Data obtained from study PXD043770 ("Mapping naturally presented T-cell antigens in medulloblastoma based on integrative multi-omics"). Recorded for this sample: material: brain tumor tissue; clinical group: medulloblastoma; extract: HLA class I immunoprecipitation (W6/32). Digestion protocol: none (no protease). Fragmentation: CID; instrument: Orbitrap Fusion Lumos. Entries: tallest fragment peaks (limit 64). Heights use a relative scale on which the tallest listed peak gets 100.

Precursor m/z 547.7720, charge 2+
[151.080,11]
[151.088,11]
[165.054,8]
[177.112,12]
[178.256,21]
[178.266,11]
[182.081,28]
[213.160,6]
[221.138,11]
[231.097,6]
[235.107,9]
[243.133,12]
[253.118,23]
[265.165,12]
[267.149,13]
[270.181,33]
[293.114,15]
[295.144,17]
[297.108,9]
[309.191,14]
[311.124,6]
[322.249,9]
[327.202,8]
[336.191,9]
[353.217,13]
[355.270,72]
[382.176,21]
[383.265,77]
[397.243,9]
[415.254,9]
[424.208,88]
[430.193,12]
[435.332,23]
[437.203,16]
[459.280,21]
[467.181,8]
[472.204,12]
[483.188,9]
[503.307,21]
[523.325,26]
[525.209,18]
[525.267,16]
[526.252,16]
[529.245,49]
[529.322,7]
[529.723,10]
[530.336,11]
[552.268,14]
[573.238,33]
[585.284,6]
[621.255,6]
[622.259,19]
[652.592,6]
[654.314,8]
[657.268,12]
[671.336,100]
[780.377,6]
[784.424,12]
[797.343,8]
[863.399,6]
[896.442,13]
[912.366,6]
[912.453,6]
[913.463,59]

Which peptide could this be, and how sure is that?
1. SNLDLQLEY [0.99]

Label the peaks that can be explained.
182.081 -> y1; 293.114 -> y2-H2O; 311.124 -> y2; 424.208 -> y3; 430.193 -> b4; 525.267 -> b5-H2O; 526.252 -> b5-NH3; 552.268 -> y4; 654.314 -> b6-NH3; 671.336 -> b6; 780.377 -> y6; 784.424 -> b7; 896.442 -> b8-NH3; 913.463 -> b8

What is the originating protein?
Mitogen-activated protein kinase kinase kinase kinase 3 (MAP4K3, Q8IVH8), residues 371 to 379.

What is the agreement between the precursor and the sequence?
Taking 547.7719 as the calculated m/z, the error equals +0.3 ppm.

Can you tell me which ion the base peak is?
m/z 671.336 is b6: the first 6 residues (SNLDLQ), charge 1+.

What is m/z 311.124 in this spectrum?
m/z 311.124 corresponds to y2, i.e. the last 2 residues (EY), charge 1+.